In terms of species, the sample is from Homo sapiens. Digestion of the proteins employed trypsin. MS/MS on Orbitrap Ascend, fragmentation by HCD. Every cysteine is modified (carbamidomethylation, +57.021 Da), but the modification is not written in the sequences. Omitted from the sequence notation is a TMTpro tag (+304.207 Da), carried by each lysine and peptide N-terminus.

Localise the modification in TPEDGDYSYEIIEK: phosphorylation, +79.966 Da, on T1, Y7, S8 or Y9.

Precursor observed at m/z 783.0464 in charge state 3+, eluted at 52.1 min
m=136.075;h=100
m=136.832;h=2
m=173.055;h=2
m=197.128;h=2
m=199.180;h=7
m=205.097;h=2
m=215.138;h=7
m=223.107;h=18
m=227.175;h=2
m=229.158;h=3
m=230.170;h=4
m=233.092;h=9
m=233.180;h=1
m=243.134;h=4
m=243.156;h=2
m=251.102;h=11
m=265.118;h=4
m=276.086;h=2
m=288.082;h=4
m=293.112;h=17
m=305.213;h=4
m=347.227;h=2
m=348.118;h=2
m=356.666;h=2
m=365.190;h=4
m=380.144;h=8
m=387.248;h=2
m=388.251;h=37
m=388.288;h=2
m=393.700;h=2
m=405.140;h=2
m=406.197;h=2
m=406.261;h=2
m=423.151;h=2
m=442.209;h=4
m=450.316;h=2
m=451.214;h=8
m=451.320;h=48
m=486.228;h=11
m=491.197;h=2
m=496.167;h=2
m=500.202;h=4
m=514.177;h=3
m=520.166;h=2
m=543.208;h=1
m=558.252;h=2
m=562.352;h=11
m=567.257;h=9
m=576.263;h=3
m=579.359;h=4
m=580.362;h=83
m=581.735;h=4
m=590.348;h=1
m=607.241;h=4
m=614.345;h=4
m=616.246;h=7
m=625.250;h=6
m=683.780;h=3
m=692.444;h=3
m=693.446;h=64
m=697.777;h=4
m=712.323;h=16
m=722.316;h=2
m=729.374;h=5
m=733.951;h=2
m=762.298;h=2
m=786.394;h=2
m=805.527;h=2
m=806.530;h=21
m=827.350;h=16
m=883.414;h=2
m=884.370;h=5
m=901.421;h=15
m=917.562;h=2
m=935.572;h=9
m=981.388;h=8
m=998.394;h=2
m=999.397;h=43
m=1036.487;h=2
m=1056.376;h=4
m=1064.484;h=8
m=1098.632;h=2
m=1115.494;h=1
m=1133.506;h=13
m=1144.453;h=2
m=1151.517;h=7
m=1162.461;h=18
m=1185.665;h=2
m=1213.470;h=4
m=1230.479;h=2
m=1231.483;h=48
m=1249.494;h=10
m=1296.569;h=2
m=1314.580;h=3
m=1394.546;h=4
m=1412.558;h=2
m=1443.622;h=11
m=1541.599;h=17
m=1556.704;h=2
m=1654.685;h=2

b3 at 712.323, b4 at 827.350 and b6 at 999.397 can be matched with the modification on T1, but not with it on Y7. ion(s): b3 at 712.323, b6 at 999.397 and b7 at 1162.461 | fits: T1 | does not fit: S8. There is a fit between b3 at 712.323, b6 at 999.397 and b7 at 1162.461 and T1, and none between b3 at 712.323, b6 at 999.397 and b7 at 1162.461 and Y9. The peptide is T[+79.9663]PEDGDYSYEIIEK; the site is T1.

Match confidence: 99%
Identified fragments: 136.075 Imm-Y, 580.362 y2, 693.446 y3, 451.320 y1, 1231.483 b8-H2O, 999.397 b6, 806.530 y4, 223.107 internal-YS-CO, 1162.461 b7, 293.112 internal-YE, 1541.599 b10, 712.323 b3, 827.350 b4, 901.421 b6-H3PO4, 1443.622 b10-H3PO4, 486.228 b1, 251.102 internal-YS, 562.352 y2-H2O, 1249.494 b8, 935.572 y5, 233.092 internal-YS-H2O, 1064.484 b7-H3PO4, 981.388 b6-H2O, 380.144 internal-SYE, 215.138 internal-EI-CO, 199.180 internal-II-CO, 1151.517 b8-H3PO4, 884.370 b5, 729.374 b4-H3PO4, 305.213 whole tag, 243.134 internal-EI, 288.082 internal-DGD, 614.345 b3-H3PO4, 1394.546 b9-H2O, 265.118 internal-YE-CO, 1314.580 b9-H3PO4, 514.177 internal-PEDGD, 786.394 b5-H3PO4, 1098.632 y6, 1654.685 b11, 917.562 y5-H2O, 1185.665 y7, 227.175 internal-II, 1412.558 b9, 406.197 internal-YEI, 173.055 internal-DG, 423.151 internal-GDYS, 1556.704 b11-H3PO4, 1144.453 b7-H2O, 347.227 y3++, 543.208 internal-YSYE